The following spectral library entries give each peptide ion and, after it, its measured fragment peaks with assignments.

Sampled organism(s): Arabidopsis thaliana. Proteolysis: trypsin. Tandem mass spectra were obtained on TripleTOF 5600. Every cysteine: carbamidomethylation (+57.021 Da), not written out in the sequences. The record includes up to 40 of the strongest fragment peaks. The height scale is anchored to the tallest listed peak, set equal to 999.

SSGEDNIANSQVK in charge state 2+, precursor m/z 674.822
214.097; 82
228.139; 123
246.189; 82
300.137; 93
312.106; 82
333.145; 205
356.235; 123
413.209; 134
428.176; 134
448.178; 123
454.160; 164
461.272; 123 <y4>
468.188; 165
501.178; 93
573.165; 164
575.322; 164 <y5>
582.196; 124
590.194; 123 <b6>
629.331; 123 <y6-NH3>
640.332; 134
643.287; 123
646.356; 999 <y6>
686.260; 123 <b7-NH3>
759.449; 205 <y7>
839.476; 83
873.474; 268 <y8>
940.364; 82
970.404; 124
970.515; 82
988.505; 418 <y9>
1174.585; 164 <y11>
1202.518; 82 <b12>
1313.645; 134
Confidence: confident

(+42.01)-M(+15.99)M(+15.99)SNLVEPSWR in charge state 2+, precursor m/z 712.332
171.133; 72
190.060; 120
235.073; 202 <internal-M(+15.99)S>
285.116; 72
295.108; 102
299.181; 120
301.163; 73
328.180; 78
337.098; 143
349.133; 96
355.216; 78
368.155; 72
396.145; 96
458.267; 72
474.164; 72 <b4-CH4SO>
510.185; 72
523.244; 72
526.287; 102
528.248; 102 <y4-NH3>
538.133; 72
545.282; 999 <y4>
587.244; 174
623.334; 54
638.308; 96
641.333; 72
651.246; 342 <b5>
656.306; 120 <y5-H2O>
674.330; 585 <y5>
687.424; 54
694.262; 72
736.402; 54
773.397; 511 <y6>
822.401; 96
886.478; 293 <y7>
919.456; 96
935.503; 96
1000.545; 167
1087.571; 335 <y9>
1170.587; 120 <y10-CH4SO>
1234.645; 180
Confidence: confident